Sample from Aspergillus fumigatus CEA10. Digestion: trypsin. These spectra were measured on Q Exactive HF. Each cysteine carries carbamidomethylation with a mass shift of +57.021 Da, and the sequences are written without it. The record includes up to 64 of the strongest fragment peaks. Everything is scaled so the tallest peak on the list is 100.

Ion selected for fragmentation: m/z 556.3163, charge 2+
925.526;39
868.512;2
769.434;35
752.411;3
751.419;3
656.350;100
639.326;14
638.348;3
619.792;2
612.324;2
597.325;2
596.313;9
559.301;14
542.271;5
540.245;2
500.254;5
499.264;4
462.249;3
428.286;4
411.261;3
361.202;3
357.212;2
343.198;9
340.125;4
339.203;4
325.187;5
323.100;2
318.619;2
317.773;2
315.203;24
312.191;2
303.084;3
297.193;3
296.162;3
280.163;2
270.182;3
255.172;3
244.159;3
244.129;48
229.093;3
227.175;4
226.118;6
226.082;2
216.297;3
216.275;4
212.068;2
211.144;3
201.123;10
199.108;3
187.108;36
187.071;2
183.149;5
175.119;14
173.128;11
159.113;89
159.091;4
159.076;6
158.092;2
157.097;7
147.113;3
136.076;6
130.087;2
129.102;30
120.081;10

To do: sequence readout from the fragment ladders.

The precursor, m/z 556.3163 with charge state 2+, has neutral mass 1110.618 Da.

We read the y series from the C-terminus, starting from water plus a proton (19.018):
y1 175.119: +156.101 = R
y2 361.202: +186.083 = W
y3 462.249: +101.047 = T
y4 559.301: +97.052 = P
y5 656.350: +97.049 = P
y6 769.434: +113.084 = L/I
y7 868.512: +99.078 = V
y8 925.526: +57.014 = G
What is left from the last y ion to MH+: 186.10 = a gap consistent with S + V

Take a proton (1.007) as the start and read the b series from the N-terminus:
b2 187.108: +186.101 = a gap consistent with S + V
b3 244.129: +57.021 = G
b4 343.198: +99.069 = V

Result: [gap 186.101]GVLPPTWR, incomplete where a mass is shown. Each L may be isoleucine.

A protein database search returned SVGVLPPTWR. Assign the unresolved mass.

SV accounts for the 186.101 gap (calc. 186.100).
Peptide mass: 1110.619 Da (calculated).

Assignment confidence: almost certain
Labelled peaks: 129.102 is internal-VG-CO, 157.097 is internal-VG, 158.092 is y1-NH3, 159.091 is Imm-W, 159.113 is a2, 175.119 is y1, 183.149 is internal-LP-CO, 187.108 is b2, 199.108 is internal-PT, 211.144 is internal-LP, 226.118 is b3-H2O, 244.129 is b3, 270.182 is internal-GVL, 296.162 is internal-PPT, 315.203 is a4, 325.187 is b4-H2O, 343.198 is b4, 361.202 is y2, 462.249 is y3, 542.271 is y4-NH3, 559.301 is y4, 638.348 is y5-H2O, 639.326 is y5-NH3, 656.350 is y5, 751.419 is y6-H2O, 752.411 is y6-NH3, 769.434 is y6, 868.512 is y7, 925.526 is y8